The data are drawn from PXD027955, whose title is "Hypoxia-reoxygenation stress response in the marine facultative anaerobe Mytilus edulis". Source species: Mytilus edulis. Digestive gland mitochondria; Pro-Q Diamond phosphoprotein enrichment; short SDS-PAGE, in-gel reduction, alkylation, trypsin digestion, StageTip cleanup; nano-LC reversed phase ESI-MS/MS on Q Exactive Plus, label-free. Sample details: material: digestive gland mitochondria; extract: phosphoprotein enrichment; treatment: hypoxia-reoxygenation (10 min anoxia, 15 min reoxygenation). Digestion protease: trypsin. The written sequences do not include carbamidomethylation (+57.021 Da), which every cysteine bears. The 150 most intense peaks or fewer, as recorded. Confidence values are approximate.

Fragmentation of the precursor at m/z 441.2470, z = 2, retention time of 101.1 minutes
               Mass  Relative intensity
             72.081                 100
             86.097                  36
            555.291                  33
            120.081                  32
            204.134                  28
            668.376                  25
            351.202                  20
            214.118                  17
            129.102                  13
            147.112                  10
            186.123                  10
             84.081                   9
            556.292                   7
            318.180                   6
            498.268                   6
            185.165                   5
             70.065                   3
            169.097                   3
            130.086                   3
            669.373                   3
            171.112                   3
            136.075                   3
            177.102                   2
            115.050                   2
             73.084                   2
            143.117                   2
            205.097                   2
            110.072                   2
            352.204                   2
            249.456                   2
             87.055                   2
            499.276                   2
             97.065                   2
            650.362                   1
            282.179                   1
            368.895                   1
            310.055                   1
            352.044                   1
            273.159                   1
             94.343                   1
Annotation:
147.112 y(1)
204.134 y(2)
351.202 y(3)
498.268 y(4)
555.291 y(5)
668.376 y(6)
115.050 b(2)
214.118 b(3)
129.102 y(1)-H2O
130.086 y(1)-NH3
87.055 a(2)
186.123 a(3)
143.117 int. LG-CO
171.112 int. LG
177.102 int. GF-CO
205.097 int. GF
318.180 int. LGF
72.081 imm(V)
84.081 imm(K-NH3)
86.097 imm(L/I)
120.081 imm(F)
73.084 imm(V) M+1
352.204 y(3) M+1
499.276 y(4) M+1
556.292 y(5) M+1
669.373 y(6) M+1
Matches: {"GGVLGFFGK": "secure"}
Calculated mass: 880.4807 Da | Mass error: -1.4 ppm | Intensity explained: 93% | Backbone bonds with an ion: 7 of 8 | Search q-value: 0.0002 | Measured neutral mass: 880.479 Da